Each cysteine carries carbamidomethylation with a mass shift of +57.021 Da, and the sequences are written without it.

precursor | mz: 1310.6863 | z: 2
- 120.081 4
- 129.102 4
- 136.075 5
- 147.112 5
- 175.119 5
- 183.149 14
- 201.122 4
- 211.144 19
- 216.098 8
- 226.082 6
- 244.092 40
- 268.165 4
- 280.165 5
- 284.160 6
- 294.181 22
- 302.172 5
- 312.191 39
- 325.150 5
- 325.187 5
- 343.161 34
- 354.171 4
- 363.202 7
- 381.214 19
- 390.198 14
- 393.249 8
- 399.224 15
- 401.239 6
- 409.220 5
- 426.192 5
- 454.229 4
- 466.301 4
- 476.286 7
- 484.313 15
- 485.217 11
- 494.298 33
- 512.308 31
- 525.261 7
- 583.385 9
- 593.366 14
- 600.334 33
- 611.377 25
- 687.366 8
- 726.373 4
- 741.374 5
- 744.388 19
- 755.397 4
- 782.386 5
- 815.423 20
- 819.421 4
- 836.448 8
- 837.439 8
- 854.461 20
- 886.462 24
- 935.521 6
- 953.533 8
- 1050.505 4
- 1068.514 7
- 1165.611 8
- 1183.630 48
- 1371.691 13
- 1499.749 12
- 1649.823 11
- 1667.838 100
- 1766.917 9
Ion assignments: 129.102 y1-H2O, 147.112 y1, 183.149 internal PL-CO, 201.122 internal SL, 211.144 internal PL, 216.098 a2, 226.082 b2-H2O, 244.092 b2, 268.165 internal VPA, 284.160 internal LTS-H2O, 294.181 internal PLT-H2O, 302.172 internal LTS, 312.191 internal PLT, 325.150 b3-H2O, 325.187 internal PIN, 343.161 b3, 390.198 y3, 399.224 internal PLTS, 401.239 internal TSLV, 454.229 internal PINE, 485.217 internal PAGAGM, 512.308 internal PLTSL, 600.334 y5, 611.377 internal PLTSLV, 687.366 y6, 726.373 y7-H2O, 741.374 b7, 744.388 y7, 815.423 y8, 836.448 b8-H2O, 837.439 b8-NH3, 854.461 b8, 886.462 y9, 935.521 b9-H2O, 953.533 b9, 1165.611 y12-H2O, 1183.630 y12, 1371.691 y14, 1499.749 y16, 1649.823 y18-H2O, 1667.838 y18, 1766.917 y19
Suggested sequence: NEVPLTSLVPAGAGMPSIAAGSPINEK
P(correct): 99%
PTMs: none
Chemical formula: C114H190N30O38S
Mass error: +0.1 ppm
Matched intensity: 79%

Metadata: Organisms in this study: Spodoptera frugiperda and Trichoplusia ni. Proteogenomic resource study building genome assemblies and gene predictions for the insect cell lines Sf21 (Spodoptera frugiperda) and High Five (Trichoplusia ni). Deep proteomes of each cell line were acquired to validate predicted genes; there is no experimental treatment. Sample conditions: strain: Sf21; material: cells; extract: tryptic peptides, high pH reversed-phase prefractionated; method: MaxQuant Andromeda peak list, HCD FTMS. Protease used: trypsin. The peak lists were processed by MaxQuant, which moves fragments of known charge to their 1+ m/z.